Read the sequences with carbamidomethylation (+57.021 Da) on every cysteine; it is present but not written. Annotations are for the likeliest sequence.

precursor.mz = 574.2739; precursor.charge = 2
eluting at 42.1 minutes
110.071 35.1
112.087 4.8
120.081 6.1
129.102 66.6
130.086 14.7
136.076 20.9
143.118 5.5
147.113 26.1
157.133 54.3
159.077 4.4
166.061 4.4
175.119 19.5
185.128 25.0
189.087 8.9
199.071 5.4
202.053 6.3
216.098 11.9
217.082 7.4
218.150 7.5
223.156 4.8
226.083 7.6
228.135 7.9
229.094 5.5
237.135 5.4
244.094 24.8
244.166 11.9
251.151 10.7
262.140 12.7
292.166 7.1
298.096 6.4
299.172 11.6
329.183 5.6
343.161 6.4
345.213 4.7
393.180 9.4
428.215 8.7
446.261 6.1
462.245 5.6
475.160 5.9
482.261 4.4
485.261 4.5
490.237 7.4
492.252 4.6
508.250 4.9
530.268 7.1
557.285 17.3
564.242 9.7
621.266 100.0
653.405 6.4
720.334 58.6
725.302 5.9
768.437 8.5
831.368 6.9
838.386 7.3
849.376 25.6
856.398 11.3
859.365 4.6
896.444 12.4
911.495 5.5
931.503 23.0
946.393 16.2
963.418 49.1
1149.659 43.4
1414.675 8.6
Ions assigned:
  129.102 y1-H2O
  130.086 y1-NH3
  147.113 y1
  157.133 a2
  185.128 b2
  216.098 int NE-CO
  226.083 int NE-H2O
  228.135 int LN
  229.094 int GGN
  244.094 int NE
  262.140 y2
  299.172 b3
  343.161 int NEV
  393.180 y3
  428.215 b4
  564.242 y5
  621.266 y6
  720.334 y7
  831.368 y8-H2O
  849.376 y8
  946.393 y9-NH3
  963.418 y9
Interpretation: ALNEVGGNMDK (99%)
Modified residues: none | Theoretical neutral mass: 1146.5339 Da | Intensity explained: 58% | Backbone bonds with an ion: 8 of 10 | Residues whose order the peaks leave open: A1-L2, G7-N8

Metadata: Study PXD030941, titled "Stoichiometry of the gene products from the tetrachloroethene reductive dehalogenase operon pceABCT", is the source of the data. Cleavage enzyme: trypsin. What were the spectra measured on? Orbitrap Exploris 480.